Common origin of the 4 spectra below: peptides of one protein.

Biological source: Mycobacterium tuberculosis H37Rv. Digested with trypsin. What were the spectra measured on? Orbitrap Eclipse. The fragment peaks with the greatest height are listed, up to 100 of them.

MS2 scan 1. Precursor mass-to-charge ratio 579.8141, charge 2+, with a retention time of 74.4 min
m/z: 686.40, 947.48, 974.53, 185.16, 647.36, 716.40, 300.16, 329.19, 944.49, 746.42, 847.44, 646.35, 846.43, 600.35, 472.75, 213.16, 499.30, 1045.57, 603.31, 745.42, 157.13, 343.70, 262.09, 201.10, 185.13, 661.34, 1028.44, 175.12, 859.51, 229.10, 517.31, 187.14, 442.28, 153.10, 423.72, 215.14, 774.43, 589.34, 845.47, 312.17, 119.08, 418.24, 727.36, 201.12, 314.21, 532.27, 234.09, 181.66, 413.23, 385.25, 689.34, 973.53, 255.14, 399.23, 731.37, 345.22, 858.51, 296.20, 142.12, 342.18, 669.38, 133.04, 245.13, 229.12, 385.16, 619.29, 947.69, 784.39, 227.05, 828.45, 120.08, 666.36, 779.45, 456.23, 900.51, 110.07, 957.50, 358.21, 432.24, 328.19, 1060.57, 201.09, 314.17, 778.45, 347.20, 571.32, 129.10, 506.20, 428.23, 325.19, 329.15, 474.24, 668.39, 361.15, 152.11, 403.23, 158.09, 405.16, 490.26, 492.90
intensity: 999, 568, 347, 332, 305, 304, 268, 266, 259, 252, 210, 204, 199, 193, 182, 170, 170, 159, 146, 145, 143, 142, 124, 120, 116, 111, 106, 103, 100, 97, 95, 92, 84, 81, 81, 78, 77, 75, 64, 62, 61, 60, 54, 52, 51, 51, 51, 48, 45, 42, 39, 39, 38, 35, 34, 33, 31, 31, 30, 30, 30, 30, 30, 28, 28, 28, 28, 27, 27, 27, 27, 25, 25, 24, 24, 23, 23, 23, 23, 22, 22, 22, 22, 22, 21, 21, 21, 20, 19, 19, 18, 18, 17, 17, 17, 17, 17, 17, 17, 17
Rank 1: ITPMLAEVER
Est. probability: 0.99
Annotated peaks:
y6	716.40
y8	944.49
y7	847.44
y8^2+	472.75
y5	603.31
y1	175.12
a2	187.14
b2	215.14
y4	532.27
y3	403.23
y1-NH3	158.09
Looks chimeric with: VITC[Carbamidomethyl]PFIPGR (2+), giving b2 213.16, b3 314.21, y3 329.19, y4 442.28, b4 474.24, y5 589.34, y6 686.40, y7 846.43, y8 947.48, y9 1060.57

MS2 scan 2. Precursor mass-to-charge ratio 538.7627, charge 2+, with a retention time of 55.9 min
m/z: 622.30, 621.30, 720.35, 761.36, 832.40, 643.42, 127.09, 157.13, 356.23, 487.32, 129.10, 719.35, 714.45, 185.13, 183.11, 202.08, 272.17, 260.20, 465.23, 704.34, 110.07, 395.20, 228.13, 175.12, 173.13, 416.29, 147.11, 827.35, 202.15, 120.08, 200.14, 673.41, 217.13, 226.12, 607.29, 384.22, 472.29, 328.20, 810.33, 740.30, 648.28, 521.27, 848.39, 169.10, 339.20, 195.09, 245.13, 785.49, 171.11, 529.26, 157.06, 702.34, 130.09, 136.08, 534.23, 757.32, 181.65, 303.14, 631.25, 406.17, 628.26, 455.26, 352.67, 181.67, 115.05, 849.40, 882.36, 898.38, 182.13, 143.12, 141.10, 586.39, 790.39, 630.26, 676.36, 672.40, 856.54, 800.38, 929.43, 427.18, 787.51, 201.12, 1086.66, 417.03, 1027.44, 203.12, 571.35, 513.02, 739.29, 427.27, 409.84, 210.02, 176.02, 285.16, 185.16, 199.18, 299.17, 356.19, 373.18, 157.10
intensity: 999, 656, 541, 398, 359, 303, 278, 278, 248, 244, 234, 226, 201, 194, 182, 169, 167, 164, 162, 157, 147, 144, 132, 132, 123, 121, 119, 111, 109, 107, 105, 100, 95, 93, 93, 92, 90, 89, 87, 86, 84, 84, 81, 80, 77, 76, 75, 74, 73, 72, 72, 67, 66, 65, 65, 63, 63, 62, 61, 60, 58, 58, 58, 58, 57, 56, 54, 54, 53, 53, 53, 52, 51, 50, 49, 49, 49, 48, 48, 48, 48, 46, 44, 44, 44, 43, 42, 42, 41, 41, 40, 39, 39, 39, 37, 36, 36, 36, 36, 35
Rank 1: FPAGPPDGYR
Est. probability: 0.99
Annotated peaks:
y7	761.36
y8	832.40
y9^2+	465.23
y6	704.34
y3	395.20
y1	175.12
imm F	120.08
a2	217.13
y5	607.29
b2	245.13
imm Y	136.08
y6^2+	352.67
Looks chimeric with: SNMGHTQAAAGVAGVIK (3+), giving y1 147.11, b2 202.08, y2 260.20, y4 416.29, y5 487.32, y6 586.39, y7 643.42, y8 714.45, y9 785.49, b8 827.35

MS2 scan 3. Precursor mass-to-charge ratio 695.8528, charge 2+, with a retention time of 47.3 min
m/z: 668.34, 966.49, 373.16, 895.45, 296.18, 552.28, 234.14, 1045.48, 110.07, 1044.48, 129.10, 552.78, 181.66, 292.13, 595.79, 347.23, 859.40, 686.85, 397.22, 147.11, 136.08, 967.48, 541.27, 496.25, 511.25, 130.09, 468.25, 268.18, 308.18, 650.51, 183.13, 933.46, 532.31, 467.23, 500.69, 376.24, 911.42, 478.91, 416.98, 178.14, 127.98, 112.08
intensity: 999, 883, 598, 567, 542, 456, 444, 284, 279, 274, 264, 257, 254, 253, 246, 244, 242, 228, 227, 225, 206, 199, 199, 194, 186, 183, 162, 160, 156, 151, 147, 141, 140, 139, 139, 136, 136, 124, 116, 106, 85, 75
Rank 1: LSSHASFEGQLSK
Est. probability: 0.99
Annotated peaks:
y9	966.49
y8	895.45
y10^2+	552.28
y2	234.14
b10 M+1	1045.48
imm H	110.07
b10	1044.48
y1-H2O	129.10
y11^2+	595.79
y3	347.23
b8	859.40
precursor-H2O^2+	686.85
y1	147.11
b5	496.25
y1-NH3	130.09
y5	532.31

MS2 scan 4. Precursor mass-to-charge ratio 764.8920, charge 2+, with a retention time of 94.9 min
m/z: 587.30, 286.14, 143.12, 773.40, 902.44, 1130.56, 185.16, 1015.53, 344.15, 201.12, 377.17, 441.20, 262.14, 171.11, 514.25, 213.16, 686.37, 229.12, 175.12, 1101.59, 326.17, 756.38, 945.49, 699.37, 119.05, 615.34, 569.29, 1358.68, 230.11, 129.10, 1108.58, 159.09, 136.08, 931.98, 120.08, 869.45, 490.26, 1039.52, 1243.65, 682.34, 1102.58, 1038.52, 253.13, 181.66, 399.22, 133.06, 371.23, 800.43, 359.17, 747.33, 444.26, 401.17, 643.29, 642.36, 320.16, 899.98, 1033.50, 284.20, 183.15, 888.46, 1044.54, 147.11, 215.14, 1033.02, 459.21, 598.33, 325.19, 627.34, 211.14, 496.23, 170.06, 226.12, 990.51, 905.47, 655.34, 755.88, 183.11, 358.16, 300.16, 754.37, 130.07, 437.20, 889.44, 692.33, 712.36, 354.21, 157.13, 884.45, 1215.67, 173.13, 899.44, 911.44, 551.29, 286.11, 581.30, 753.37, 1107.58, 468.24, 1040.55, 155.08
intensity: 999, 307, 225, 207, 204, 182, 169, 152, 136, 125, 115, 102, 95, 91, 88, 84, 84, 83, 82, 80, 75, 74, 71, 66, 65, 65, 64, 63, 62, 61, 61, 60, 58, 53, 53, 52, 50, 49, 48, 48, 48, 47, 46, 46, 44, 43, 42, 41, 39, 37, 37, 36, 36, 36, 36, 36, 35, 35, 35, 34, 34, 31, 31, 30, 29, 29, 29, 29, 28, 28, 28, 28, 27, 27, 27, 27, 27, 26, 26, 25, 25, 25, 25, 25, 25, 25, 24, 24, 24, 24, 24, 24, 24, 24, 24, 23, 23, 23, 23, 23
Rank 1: GIDLDLESVPLDDK
Est. probability: 0.99
Annotated peaks:
y5	587.30
b3	286.14
a2	143.12
y7	773.40
y8	902.44
y10	1130.56
y9	1015.53
internal DLD	344.15
internal ID-CO	201.12
y3	377.17
internal PLDD	441.20
y2	262.14
b2	171.11
b5	514.25
y6	686.37
internal ID	229.12
internal PLD	326.17
b7	756.38
y5-H2O	569.29
y12	1358.68
y1-H2O	129.10
b10	1039.52
y11	1243.65
b4	399.22
a4	371.23
internal PL-CO	183.15
y1	147.11
b6	627.34
internal PL	211.14
b5-H2O	496.23
precursor-H2O^2+	755.88
internal DLE	358.16

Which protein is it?
DNA polymerase III subunit alpha (dnaE1, P9WNT7).

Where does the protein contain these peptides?
ITPMLAEVER (28-37), LSSHASFEGQLSK (124-136), FPAGPPDGYR (333-342), GIDLDLESVPLDDK (609-622).

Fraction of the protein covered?
Of 1184 residues, they cover 47 (4%).